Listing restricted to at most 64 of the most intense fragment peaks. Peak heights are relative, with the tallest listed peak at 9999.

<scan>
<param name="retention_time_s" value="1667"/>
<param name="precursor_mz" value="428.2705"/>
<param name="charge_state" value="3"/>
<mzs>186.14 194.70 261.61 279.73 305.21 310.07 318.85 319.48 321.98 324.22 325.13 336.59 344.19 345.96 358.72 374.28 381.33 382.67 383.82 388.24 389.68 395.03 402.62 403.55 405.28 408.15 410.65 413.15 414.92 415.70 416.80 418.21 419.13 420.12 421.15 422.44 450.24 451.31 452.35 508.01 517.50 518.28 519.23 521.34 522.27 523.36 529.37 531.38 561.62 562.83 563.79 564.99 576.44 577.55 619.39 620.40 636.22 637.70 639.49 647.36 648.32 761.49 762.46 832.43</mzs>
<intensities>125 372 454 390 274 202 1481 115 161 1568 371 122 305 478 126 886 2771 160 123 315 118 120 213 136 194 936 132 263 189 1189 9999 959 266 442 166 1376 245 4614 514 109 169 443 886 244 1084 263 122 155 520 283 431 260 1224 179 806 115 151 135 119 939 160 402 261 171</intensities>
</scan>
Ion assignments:
- 451.31: y(1) +K[TMTpro]
- 522.27: y(2) +A
- 261.61: y(2)^2
- 318.85: y(3)^2 +N
- 418.21: b(1) +[TMTpro]-I
- 519.23: b(2) +T
- 576.44: b(3) +G
- 647.36: b(4) +A
- 324.22: b(4)^2
- 761.49: b(5) +N
- 381.33: b(5)^2
- 416.80: b(6)^2 +A
- 408.15: b(6)-H2O^2 or b(6)-NH3^2
- 619.39: y(3)-NH3 or a(4)
- 422.44: precursor-H2O^3
- 419.13: b(1)+i
- 452.35: y(1)+i
- 523.36: y(2)+i
- 577.55: b(3)+i
- 648.32: b(4)+i
Peptide call: [TMTpro]-ITGANAK[TMTpro]
Match confidence: 99%
PTMs: a TMTpro tag on the N-terminus and a TMTpro tag on K7
Chemical formula: C44[13C]14H101N11[15N]4O16
Backbone bonds with an ion: 6 of 6
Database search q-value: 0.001
Precursor neutral mass: 1281.790 Da

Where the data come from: The sample originates from Mus musculus. Sample details: material: liver; mixed channels: liver from 8 mouse strains (129S1/SvImJ, A/J, C57BL/6J, CAST/EiJ, NOD/ShiLtJ, NZO/HlLtJ, PWK/PhJ, WSB/EiJ). The digest was prepared with trypsin. Fragment spectra were generated by CID and measured on Orbitrap Eclipse. Fragment m/z values are accurate only to about 0.5.